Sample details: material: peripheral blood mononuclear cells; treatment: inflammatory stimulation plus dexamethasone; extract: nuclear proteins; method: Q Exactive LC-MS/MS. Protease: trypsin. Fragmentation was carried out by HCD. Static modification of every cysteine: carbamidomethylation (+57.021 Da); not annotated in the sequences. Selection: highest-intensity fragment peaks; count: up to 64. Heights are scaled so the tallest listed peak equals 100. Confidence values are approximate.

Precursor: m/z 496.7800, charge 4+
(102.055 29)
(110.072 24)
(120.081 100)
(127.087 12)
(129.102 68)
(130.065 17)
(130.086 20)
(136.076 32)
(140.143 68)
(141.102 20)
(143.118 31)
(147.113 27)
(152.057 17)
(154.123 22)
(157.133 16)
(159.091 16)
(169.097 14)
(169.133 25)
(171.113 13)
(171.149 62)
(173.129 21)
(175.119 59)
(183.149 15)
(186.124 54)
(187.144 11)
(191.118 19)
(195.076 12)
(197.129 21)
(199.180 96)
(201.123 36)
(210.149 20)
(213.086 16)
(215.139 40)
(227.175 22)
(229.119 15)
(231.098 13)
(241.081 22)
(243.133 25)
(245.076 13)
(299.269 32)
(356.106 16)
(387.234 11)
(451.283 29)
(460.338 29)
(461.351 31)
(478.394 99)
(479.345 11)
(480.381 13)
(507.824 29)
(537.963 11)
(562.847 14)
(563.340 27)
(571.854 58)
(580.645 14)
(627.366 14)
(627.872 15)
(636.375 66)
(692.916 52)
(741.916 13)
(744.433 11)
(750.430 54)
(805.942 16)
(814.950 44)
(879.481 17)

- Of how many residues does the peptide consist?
  16 residues.

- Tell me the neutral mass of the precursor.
  1983.091 Da, i.e. (m/z − 1.00728) × 4.

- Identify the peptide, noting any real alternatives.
  ILEEDLEQIKLSLRER
Estimated probability: 90%
Next best: none

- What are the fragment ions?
  a2 199.18, y10^2 636.38, y1 175.12, y9^2 571.85, y12^2 750.43, y11^2 692.92, y13^2 814.95, y7^2 451.28, y8^2 507.82, immonium E 102.06, y9-NH3^2 563.34, b2 227.18, y14^2 879.48, y13-H2O^2 805.94, y10-H2O^2 isotope 627.87, y10-H2O^2 627.37, y9-H2O^2 562.85, y12-NH3^2 741.92, y6^2 387.23

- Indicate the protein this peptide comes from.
  Centrosome-associated protein CEP250 (CEP250, Q9BV73), residues 1680 to 1695.

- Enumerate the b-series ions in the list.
  b2.